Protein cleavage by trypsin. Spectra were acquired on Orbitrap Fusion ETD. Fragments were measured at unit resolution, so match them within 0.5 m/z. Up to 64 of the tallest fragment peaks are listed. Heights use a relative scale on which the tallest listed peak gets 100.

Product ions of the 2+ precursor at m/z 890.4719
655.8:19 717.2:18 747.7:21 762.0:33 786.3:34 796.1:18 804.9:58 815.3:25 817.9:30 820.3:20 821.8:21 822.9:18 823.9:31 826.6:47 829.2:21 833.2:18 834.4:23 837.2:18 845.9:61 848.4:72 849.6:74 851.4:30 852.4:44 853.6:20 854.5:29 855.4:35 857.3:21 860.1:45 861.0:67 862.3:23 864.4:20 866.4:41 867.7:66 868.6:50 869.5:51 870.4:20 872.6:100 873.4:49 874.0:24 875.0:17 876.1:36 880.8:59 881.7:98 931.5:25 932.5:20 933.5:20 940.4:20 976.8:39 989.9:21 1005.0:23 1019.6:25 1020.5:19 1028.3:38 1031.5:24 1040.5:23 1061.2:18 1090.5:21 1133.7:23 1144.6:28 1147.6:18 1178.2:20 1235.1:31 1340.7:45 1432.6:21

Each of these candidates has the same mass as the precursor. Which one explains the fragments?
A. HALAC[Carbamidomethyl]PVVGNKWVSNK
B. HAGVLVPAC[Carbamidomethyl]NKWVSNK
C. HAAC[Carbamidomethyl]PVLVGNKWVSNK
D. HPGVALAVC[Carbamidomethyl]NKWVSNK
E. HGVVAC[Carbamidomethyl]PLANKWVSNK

HAAC[Carbamidomethyl]PVLVGNKWVSNK, labeled C. The b and y ion matches total 9 for A, 6 for B, 11 for C, 5 for D and 6 for E.

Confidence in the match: 99%
Explained peaks: b8 = 848.4, p-H2O²⁺ = 881.7, b10 = 1019.6, b10 iso1 = 1020.5, y9 = 1031.5, y10 = 1144.6, b11 = 1147.6, y12 = 1340.7, b13 = 1432.6